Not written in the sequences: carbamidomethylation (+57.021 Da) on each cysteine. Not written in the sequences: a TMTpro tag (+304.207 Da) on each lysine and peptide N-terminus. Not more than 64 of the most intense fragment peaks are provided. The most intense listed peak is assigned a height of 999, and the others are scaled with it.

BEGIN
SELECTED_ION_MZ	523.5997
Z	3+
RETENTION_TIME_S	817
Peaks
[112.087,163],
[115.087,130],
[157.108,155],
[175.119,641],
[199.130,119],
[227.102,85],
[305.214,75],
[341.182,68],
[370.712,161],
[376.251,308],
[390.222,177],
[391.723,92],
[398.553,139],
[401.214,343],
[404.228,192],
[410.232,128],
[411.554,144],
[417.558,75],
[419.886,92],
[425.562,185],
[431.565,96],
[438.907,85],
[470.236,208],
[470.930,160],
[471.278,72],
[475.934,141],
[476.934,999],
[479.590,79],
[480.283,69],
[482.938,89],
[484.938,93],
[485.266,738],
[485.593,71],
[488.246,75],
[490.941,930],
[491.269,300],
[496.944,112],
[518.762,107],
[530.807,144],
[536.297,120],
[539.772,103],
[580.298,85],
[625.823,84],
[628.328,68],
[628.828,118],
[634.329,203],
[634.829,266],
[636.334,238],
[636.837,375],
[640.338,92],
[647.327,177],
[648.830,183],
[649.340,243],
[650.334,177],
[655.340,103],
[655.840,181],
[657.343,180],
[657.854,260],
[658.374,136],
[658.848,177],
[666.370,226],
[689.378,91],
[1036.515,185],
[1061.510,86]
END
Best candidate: APSERRS[+79.9663]PER
Est. probability: 90%
Close rivals: APS[+79.9663]ERRSPER, probability 5%
Formula: C55[13C]7H107N20[15N]2O23P
Calculated mass: 1567.7793 Da
Precursor mass error: -1.3 ppm
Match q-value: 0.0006
From protein: Ribonuclease 3 (DROSHA, Q9NRR4)
Location: 215-224
Observed mass: 1567.777 Da
Stretches of unproven order: P2-E4, R5-S7, P8-E9
Fragment matches for the leading candidate: precursor-H3PO4 3+ 490.941, y1 175.119, y3 401.214, b1 376.251, y4-H3PO4 470.236, R-NH3 immonium 112.087, y1-H2O 157.108, y6-H3PO4 2+ 391.723, b4 689.378, cleaved tag 305.214

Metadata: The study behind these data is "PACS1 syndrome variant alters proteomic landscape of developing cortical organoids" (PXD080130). The sample is from Homo sapiens. Recorded for this sample: material: cortical organoids. Digested with trypsin. Tandem mass spectra were obtained on Orbitrap Fusion Lumos by means of HCD fragmentation.